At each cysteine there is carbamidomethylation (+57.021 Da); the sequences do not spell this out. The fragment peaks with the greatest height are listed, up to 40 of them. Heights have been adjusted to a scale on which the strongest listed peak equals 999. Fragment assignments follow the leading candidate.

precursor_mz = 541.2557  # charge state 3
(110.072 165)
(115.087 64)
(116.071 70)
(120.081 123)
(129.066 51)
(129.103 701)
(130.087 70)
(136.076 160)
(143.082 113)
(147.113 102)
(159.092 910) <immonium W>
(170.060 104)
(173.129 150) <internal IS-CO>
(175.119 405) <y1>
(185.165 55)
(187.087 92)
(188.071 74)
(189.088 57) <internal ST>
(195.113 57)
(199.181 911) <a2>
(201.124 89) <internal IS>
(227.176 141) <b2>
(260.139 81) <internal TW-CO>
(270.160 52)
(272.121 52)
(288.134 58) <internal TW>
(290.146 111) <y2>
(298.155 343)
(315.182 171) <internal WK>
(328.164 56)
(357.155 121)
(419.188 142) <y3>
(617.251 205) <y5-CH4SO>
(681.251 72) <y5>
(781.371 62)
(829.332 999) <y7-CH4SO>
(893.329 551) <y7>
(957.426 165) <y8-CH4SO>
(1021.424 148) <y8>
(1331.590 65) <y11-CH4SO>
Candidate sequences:
1) LISTWKPDM[Oxidation]DEDR (secure, 99%)
Theoretical neutral mass: 1620.7454 Da
Bonds covered: 7 of 12
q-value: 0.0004
Measured neutral mass: 1620.745 Da
Order not shown by the fragments: S3-W5, P7-D8, M9-D10

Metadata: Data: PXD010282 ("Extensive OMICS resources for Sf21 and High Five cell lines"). Species listed for the study: Spodoptera frugiperda and Trichoplusia ni. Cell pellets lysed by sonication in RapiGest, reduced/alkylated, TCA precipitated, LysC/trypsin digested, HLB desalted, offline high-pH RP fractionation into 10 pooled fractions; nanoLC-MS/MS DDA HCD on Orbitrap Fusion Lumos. Conditions of this sample: strain: Sf21; material: cells; extract: tryptic peptides, high pH reversed-phase prefractionated; method: MaxQuant Andromeda peak list, HCD FTMS. Proteins were subjected to digestion with trypsin. Charge deconvolution was applied to those fragments whose charge was readable.